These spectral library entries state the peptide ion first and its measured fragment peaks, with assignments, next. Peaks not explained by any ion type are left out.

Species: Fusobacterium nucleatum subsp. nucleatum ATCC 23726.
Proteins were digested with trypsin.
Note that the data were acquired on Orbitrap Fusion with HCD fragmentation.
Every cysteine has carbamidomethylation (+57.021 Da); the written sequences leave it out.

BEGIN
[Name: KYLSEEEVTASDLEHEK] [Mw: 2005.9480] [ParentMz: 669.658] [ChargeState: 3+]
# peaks
mz[173.092] = 112 = internal TA;
mz[183.113] = 121 = internal LS-H2O;
mz[201.123] = 158 = internal LS;
mz[241.082] = 129 = internal EE-H2O;
mz[258.145] = 126 = y2-H2O;
mz[259.093] = 158 = internal EE;
mz[267.109] = 298 = internal EH;
mz[276.156] = 115 = y2;
mz[405.250] = 179 = b3;
mz[413.215] = 573 = y3;
mz[429.205] = 102 = y7 2+;
mz[475.168] = 134 = internal SEEE;
mz[524.246] = 110 = y4-H2O;
mz[542.258] = 249 = y4;
mz[621.325] = 226 = b5;
mz[655.343] = 380 = y5;
mz[750.369] = 392 = b6;
mz[770.370] = 276 = y6;
mz[851.416] = 151 = a7;
mz[857.402] = 876 = y7;
mz[861.401] = 157 = b7-H2O;
mz[879.412] = 999 = b7;
mz[928.439] = 638 = y8;
mz[978.480] = 312 = b8;
mz[1011.477] = 113 = y9-H2O;
mz[1029.487] = 747 = y9;
mz[1061.517] = 139 = b9-H2O;
mz[1128.554] = 139 = y10
END
Estimated confidence: near certain